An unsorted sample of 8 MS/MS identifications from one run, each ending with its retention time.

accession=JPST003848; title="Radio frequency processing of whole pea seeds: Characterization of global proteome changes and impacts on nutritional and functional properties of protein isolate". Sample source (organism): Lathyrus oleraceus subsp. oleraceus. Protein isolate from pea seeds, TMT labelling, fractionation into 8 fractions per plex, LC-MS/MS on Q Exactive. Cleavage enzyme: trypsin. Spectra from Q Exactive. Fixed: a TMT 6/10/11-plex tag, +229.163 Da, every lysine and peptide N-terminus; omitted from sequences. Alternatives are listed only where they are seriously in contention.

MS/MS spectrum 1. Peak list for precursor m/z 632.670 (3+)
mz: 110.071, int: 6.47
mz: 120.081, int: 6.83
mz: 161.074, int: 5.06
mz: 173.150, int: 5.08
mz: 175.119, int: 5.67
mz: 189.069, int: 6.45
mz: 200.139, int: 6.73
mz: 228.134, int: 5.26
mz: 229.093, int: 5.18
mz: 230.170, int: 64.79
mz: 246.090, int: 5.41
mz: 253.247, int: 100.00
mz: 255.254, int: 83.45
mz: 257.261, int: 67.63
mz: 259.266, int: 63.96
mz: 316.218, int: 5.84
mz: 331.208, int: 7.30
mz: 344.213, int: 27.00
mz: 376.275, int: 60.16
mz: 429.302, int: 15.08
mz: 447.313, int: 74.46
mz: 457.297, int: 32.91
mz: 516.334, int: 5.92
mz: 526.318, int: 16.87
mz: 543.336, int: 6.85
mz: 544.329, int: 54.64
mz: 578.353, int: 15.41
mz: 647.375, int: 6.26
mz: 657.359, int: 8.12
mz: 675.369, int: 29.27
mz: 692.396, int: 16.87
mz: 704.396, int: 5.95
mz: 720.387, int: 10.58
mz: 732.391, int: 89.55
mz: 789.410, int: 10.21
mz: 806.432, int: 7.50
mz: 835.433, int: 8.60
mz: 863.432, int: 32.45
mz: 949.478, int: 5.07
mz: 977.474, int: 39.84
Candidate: NLSMGMNLNNMAK
Probability: 0.99
Identified fragments: 161.074 internal-MG-CO, 189.069 internal-MG, 200.139 internal-NL-CO, 228.134 internal-NL, 229.093 internal-NN, 230.170 intact tag, 246.090 internal-MN, 316.218 a1, 344.213 b1, 376.275 y1, 429.302 a2, 447.313 y2, 457.297 b2, 516.334 a3, 526.318 b3-H2O, 544.329 b3, 578.353 y3, 647.375 a4, 657.359 b4-H2O, 675.369 b4, 692.396 y4, 704.396 a5, 732.391 b5, 789.410 y5-NH3, 806.432 y5, 835.433 a6, 863.432 b6, 949.478 a7, 977.474 b7
RT: 60.0 min

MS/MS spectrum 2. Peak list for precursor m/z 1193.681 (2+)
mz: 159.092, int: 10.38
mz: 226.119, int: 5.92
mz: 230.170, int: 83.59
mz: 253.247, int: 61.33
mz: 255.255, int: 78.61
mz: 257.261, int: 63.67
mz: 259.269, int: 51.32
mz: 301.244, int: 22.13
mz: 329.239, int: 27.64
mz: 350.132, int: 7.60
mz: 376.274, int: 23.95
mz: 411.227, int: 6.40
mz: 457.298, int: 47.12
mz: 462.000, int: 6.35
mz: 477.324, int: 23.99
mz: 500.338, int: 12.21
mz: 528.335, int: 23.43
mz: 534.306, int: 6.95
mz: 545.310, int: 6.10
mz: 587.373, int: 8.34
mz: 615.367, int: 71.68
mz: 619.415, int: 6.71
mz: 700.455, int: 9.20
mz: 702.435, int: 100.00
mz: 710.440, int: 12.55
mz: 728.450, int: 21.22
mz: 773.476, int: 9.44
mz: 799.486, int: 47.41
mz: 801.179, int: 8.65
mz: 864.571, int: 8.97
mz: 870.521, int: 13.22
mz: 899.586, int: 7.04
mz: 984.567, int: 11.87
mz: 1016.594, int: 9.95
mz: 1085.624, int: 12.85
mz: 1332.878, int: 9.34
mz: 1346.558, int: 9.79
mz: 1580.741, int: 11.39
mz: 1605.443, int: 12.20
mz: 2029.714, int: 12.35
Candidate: VQASIAANTWVVSGAPQTK
Probability: 0.99
Identified fragments: 159.092 imm W, 226.119 internal-PQ, 230.170 intact tag, 301.244 a1, 329.239 b1, 376.274 y1, 457.298 b2, 477.324 y2, 500.338 a3, 528.335 b3, 587.373 y3-H2O, 615.367 b4, 700.455 a5, 702.435 y4, 710.440 b5-H2O, 728.450 b5, 773.476 y5, 799.486 b6, 870.521 b7, 984.567 b8, 1016.594 y8, 1085.624 b9
RT: 63.4 min

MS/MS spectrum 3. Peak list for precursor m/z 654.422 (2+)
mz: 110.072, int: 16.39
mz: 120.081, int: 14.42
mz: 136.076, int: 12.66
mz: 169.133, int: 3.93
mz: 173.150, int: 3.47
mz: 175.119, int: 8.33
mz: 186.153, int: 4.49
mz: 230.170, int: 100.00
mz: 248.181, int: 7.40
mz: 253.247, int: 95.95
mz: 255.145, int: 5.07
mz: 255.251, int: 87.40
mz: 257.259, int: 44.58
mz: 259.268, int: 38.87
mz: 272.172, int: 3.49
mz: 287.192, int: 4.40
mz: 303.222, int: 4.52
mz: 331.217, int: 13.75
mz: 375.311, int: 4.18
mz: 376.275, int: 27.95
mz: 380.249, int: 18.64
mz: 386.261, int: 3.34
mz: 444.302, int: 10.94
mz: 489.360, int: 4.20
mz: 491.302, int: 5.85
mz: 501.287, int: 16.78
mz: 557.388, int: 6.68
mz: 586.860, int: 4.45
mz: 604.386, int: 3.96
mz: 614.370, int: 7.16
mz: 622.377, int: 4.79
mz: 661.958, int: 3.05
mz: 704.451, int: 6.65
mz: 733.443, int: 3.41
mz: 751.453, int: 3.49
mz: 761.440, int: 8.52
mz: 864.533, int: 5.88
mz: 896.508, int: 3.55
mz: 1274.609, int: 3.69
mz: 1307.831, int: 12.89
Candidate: TLLFLDK
Probability: 0.95
Identified fragments: 120.081 imm F, 230.170 intact tag, 303.222 a1, 331.217 b1, 376.275 y1, 444.302 b2, 491.302 y2, 557.388 b3, 604.386 y3, 704.451 b4, 733.443 y4-H2O, 751.453 y4, 864.533 y5, 1307.831 precursor
RT: 67.0 min

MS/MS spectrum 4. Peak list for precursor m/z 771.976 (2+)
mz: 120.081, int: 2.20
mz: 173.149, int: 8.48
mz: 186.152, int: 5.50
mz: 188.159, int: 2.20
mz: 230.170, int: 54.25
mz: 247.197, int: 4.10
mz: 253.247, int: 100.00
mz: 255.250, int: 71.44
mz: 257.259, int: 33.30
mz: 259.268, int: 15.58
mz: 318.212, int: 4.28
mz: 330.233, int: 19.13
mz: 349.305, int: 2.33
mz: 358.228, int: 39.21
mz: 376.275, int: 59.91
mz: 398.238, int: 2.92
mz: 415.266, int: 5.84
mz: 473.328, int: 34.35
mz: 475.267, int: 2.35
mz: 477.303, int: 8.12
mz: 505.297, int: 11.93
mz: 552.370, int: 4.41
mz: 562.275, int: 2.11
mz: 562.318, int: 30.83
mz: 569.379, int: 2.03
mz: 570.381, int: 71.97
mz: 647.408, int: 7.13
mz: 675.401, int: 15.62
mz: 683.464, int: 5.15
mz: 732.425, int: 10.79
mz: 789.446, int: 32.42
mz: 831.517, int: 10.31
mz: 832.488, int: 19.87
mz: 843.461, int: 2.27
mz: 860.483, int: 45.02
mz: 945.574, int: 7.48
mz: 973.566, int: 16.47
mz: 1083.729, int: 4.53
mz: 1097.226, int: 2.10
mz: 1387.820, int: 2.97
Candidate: QFGIGGALPPK
Probability: 0.99
Identified fragments: 120.081 imm F, 230.170 intact tag, 330.233 a1, 358.228 b1, 376.275 y1, 473.328 y2, 477.303 a2, 505.297 b2, 552.370 y3-H2O, 562.318 b3, 570.381 y3, 647.408 a4, 675.401 b4, 683.464 y4, 732.425 b5, 789.446 b6, 832.488 a7, 843.461 b7-NH3, 860.483 b7, 945.574 a8, 973.566 b8
RT: 57.5 min

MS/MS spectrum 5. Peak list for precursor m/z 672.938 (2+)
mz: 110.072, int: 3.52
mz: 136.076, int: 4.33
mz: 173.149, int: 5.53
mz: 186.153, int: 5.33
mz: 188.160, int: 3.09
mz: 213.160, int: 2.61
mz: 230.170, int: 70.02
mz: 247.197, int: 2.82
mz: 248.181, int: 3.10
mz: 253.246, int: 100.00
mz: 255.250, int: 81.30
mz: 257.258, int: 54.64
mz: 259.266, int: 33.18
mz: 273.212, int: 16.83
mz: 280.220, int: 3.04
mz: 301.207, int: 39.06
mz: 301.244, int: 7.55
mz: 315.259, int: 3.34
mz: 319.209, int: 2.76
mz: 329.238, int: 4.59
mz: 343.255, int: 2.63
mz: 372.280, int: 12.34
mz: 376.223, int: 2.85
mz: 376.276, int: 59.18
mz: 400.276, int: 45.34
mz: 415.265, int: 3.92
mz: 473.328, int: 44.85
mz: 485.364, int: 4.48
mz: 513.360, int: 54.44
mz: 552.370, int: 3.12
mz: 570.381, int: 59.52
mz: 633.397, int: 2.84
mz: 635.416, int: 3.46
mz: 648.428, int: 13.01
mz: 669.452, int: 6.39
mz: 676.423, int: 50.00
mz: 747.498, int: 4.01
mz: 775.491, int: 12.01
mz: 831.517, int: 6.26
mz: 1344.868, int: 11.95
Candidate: AVLYVPPK
Probability: 0.99
Identified fragments: 136.076 imm Y, 213.160 internal-VL, 230.170 intact tag, 273.212 a1, 301.207 b1, 372.280 a2, 376.223 internal-VLY, 376.276 y1, 400.276 b2, 473.328 y2, 485.364 a3, 513.360 b3, 552.370 y3-H2O, 570.381 y3, 648.428 a4, 669.452 y4, 676.423 b4, 747.498 a5, 775.491 b5, 1344.868 precursor
RT: 54.1 min

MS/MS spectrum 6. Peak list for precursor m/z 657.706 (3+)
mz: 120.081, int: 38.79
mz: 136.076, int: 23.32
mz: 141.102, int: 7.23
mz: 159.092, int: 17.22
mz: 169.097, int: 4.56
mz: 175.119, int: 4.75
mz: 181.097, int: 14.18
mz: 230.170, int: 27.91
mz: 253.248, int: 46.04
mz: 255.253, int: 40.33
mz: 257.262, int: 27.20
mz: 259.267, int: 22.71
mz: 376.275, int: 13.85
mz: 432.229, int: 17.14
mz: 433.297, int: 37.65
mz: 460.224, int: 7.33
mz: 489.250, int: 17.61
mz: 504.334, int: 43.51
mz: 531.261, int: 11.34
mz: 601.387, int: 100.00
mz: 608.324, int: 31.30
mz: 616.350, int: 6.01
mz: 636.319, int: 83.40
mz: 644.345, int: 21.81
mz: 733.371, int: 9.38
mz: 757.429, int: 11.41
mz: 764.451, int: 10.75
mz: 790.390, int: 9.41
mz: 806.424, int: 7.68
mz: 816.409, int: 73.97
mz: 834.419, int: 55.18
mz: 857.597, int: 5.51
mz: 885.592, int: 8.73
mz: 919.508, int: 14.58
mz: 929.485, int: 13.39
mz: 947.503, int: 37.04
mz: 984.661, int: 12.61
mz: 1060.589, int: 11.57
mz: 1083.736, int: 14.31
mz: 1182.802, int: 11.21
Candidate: SDGFPTLLFYPAGK
Probability: 0.99
Identified fragments: 120.081 imm F, 136.076 imm Y, 141.102 internal-PA-CO, 169.097 internal-PA, 230.170 intact tag, 376.275 y1, 432.229 b2, 433.297 y2, 489.250 b3, 504.334 y3, 601.387 y4, 608.324 a4, 636.319 b4, 733.371 b5, 764.451 y5, 806.424 a6, 816.409 b6-H2O, 834.419 b6, 919.508 a7, 929.485 b7-H2O, 947.503 b7, 1060.589 b8
RT: 81.1 min

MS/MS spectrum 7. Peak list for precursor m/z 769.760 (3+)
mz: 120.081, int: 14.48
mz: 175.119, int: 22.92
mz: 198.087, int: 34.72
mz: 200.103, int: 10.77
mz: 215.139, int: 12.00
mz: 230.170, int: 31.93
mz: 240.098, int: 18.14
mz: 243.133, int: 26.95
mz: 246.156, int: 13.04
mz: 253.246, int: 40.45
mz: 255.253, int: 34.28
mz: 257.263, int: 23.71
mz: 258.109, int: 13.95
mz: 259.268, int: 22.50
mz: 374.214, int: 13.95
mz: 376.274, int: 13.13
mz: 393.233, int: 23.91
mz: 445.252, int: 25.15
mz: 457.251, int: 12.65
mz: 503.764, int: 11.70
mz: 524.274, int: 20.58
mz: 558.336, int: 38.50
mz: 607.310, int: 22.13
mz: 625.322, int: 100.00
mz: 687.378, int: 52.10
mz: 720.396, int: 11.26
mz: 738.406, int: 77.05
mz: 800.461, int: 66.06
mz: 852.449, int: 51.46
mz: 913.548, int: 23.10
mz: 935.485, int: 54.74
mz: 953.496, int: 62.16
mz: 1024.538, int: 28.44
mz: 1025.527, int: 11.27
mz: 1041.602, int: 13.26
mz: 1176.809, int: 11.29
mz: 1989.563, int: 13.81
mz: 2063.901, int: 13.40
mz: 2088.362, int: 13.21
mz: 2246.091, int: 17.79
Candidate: YMTINTAIEQLLEIAQAR
Probability: 0.99
Identified fragments: 175.119 y1, 200.103 internal-AQ, 215.139 internal-TI, 230.170 intact tag, 240.098 internal-EQ-H2O, 243.133 internal-IE, 246.156 y2, 258.109 internal-EQ, 374.214 y3, 393.233 b1, 445.252 y4, 524.274 b2, 558.336 y5, 607.310 b3-H2O, 625.322 b3, 687.378 y6, 720.396 b4-H2O, 738.406 b4, 800.461 y7, 852.449 b5, 913.548 y8, 935.485 b6-H2O, 953.496 b6, 1024.538 b7, 1041.602 y9
RT: 103.4 min

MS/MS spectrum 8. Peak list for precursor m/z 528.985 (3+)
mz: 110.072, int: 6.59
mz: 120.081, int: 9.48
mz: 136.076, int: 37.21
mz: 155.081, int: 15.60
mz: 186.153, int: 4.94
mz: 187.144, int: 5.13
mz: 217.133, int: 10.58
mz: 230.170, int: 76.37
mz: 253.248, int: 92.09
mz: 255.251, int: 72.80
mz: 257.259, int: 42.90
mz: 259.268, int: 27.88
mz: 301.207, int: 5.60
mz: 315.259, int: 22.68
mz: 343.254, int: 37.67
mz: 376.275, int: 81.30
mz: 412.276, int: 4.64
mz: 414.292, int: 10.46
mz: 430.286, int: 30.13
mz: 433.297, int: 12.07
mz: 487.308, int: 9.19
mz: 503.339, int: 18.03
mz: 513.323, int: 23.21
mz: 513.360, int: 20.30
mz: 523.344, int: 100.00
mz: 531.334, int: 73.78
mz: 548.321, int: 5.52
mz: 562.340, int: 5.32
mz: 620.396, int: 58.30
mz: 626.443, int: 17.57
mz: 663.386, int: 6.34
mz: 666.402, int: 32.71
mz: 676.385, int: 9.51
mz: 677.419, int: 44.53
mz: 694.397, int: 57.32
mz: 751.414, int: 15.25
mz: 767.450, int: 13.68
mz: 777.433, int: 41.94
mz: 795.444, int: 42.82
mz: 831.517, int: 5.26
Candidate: ISTYTIGPFK
Probability: 0.99
Identified fragments: 120.081 imm F, 136.076 imm Y, 155.081 internal-GP, 230.170 intact tag, 315.259 a1, 343.254 b1, 376.275 y1, 412.276 b2-H2O, 430.286 b2, 503.339 a3, 513.323 b3-H2O, 523.344 y2, 531.334 b3, 620.396 y3, 666.402 a4, 676.385 b4-H2O, 677.419 y4, 694.397 b4, 767.450 a5, 777.433 b5-H2O, 795.444 b5
RT: 63.7 min